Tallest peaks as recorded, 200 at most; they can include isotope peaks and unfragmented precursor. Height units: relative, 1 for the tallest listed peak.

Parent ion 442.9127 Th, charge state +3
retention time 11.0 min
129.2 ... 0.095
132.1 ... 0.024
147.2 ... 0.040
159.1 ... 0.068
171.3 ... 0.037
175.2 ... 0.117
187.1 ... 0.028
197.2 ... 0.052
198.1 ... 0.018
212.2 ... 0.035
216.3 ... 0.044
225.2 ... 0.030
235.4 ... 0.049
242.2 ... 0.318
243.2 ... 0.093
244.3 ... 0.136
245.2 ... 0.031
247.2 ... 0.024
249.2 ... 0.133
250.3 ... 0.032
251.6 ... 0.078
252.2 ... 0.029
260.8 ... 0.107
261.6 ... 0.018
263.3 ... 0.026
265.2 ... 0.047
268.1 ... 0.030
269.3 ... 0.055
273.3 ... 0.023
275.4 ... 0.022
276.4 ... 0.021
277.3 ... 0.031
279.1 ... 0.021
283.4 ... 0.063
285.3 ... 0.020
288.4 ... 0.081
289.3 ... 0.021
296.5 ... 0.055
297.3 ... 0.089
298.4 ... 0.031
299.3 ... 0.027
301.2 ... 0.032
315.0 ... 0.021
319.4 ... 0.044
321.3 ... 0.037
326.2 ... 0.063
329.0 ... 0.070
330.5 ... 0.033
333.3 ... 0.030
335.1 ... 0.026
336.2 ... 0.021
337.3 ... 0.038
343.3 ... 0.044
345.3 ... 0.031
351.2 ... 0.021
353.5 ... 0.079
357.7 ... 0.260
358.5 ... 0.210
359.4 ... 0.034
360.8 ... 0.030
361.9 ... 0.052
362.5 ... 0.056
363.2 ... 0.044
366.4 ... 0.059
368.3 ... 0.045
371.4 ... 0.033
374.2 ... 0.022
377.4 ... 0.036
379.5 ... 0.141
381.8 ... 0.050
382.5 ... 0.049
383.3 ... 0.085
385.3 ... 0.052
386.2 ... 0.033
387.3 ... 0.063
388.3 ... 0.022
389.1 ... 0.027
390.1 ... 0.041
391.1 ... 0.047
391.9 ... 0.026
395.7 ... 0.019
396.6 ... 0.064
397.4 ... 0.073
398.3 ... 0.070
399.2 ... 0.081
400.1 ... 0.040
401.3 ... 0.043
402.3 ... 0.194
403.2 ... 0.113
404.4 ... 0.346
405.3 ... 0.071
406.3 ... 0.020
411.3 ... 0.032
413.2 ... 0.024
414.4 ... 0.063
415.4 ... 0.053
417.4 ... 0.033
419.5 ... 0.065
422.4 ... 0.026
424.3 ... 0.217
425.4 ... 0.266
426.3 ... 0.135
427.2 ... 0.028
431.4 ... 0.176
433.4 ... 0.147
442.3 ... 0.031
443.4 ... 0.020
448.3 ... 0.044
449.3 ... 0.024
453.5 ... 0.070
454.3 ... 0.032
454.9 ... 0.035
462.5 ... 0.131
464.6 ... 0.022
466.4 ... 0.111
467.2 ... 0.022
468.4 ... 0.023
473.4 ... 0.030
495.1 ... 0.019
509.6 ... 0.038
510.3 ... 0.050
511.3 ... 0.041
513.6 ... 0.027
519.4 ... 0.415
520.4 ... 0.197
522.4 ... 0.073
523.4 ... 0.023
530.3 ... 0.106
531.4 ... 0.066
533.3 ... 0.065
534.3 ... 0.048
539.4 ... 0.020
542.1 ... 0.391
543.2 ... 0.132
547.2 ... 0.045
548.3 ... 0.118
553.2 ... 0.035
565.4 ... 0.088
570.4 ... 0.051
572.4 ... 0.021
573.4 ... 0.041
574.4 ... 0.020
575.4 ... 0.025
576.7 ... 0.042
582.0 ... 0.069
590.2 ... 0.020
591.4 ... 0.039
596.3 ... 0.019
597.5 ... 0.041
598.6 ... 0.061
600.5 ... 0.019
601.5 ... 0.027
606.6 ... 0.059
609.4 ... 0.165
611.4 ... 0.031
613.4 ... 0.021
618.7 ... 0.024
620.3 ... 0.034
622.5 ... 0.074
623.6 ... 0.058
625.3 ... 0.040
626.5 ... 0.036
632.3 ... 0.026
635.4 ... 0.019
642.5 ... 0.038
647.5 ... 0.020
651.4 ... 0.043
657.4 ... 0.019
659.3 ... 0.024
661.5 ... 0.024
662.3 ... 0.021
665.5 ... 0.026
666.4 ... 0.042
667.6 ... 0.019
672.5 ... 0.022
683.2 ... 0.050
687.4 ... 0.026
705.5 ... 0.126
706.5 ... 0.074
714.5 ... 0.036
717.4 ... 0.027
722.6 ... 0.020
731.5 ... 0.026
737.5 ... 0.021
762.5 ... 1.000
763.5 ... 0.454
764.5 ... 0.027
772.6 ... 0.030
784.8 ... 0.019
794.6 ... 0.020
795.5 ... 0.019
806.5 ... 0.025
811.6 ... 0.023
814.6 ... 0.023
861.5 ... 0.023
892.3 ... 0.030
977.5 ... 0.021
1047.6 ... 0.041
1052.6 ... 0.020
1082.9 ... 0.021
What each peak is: 147.2 (y1), 404.4 (y4), 519.4 (y5), 705.5 (y6), 762.5 (y7), 861.5 (y8), 431.4 (y8²⁺), 242.2 (b2), 379.5 (b3), 466.4 (b4), 565.4 (b5), 622.5 (b6), 462.5 (b8²⁺), 129.2 (y1-H2O), 405.3 (y4 iso1), 467.2 (b4 iso1), 706.5 (y6 iso1), 763.5 (y7 iso1)
Top hit: KLHSVGWDGTVK, probability 99%
PTMs: none; Theoretical neutral mass: 1325.7092 Da; Precursor mass error: +5.3 ppm; Explained intensity: 29%; Cleavages seen: 8 of 11; Species: Bombyx mori

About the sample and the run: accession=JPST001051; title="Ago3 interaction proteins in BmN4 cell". Organism of origin: Bombyx mori. Digestion was done with trypsin. Recorded with CID fragmentation (instrument: LTQ Orbitrap Velos). The fragment scans are low resolution (about ±0.5 m/z).